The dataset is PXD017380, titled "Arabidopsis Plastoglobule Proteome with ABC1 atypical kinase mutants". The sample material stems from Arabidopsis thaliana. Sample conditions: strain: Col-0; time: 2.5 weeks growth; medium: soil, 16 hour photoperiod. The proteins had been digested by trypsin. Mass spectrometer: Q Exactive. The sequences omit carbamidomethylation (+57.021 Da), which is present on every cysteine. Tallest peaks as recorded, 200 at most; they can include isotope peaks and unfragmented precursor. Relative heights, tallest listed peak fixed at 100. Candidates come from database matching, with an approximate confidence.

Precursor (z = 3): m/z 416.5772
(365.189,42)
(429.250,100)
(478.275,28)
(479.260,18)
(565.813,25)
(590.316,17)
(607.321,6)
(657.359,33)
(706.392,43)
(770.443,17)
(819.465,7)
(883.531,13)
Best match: VQHLLDLPNAK
Match confidence: 99%
Molecular formula: C56H94N16O16; Calculated mass: 1246.7034 Da; Precursor mass error: +5.1 ppm; Bonds covered: 5 of 10; Observed mass: 1246.710 Da; Order not fixed by the main ion series: V1-H3, P8-K11
What each peak is: 429.250: y4, 657.359: y6 +DL, 770.443: y7 +L, 883.531: y8 +L, 365.189: b3 +VQH, 478.275: b4 +L, 706.392: b6 +LD, 819.465: b7 +L, 565.813: y10-H2O(2+), 479.260: HLLD internal